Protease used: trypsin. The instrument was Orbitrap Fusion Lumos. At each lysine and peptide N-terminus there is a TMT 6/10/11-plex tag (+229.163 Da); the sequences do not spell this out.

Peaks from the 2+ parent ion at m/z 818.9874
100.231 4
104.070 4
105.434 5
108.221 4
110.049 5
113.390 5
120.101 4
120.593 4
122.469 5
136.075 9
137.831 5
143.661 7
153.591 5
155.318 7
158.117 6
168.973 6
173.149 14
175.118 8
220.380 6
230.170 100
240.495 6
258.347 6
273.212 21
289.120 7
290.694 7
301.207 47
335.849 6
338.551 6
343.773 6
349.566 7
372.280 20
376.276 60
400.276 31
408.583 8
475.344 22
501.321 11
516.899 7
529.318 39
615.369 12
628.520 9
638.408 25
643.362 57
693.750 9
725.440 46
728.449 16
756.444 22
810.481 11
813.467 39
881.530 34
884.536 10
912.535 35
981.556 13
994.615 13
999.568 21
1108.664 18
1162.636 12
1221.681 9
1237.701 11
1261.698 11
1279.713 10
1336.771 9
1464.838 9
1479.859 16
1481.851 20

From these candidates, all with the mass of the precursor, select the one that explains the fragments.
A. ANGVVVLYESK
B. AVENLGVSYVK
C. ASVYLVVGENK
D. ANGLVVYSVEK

B, peptide AVENLGVSYVK. Looking at matched b and y ions, we get 4 for A, 19 for B, 4 for C and 4 for D.

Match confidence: almost certain
Peaks accounted for: {"tag ion": 230.170, "y1": 376.276, "b4": 643.362, "b1": 301.207, "y4": 725.440, "b3": 529.318, "b6": 813.467, "b7": 912.535, "y6": 881.530, "b2": 400.276, "y3": 638.408, "y2": 475.344, "b5": 756.444, "a1": 273.212, "b8": 999.568, "a2": 372.280, "y8": 1108.664, "a5": 728.449, "b8-H2O": 981.556, "y7": 994.615, "b9": 1162.636, "a4": 615.369, "precursor-NH3 2+": 810.481, "b10": 1261.698, "y9": 1237.701, "a3": 501.321, "a7": 884.536, "y10": 1336.771, "immonium Y": 136.075}